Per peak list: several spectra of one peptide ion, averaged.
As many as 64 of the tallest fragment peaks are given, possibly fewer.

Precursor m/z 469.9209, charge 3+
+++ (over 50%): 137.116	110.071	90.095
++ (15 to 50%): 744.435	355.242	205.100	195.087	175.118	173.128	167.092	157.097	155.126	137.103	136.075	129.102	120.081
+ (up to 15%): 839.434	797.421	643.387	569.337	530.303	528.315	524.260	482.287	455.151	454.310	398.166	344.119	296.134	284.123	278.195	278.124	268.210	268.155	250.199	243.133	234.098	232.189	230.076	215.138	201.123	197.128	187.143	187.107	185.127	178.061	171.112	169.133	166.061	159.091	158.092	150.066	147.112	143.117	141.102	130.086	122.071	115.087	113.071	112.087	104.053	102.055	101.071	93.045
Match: TMK(+8)LEGGNDVSLK(+8)
ID confidence: strong, 90%
Mods: a heavy SILAC label on K3 and a heavy SILAC label on K13 | Chemical formula: C46[13C]12H102N12[15N]4O21S | Theoretical neutral mass: 1406.7410 Da | Intensity explained: 27% | Protein: Pyruvate kinase I (pykF, P0AD61) | Location: 74-86 | Species: Escherichia coli
Identified fragments:
* 155.126 = y_1
* 268.210 = y_2
* 355.242 = y_3
* 454.310 = y_4
* 569.337 = y_5
* 797.421 = y_8
* 482.287 = b_4
* 137.116 = y_1-18
* 250.199 = y_2-18
* 205.100 = a_2
* 102.055 = imm(E)
* 104.053 = imm(M)

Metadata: The origin of the sample is Escherichia coli. Peptide fragmentation: HCD.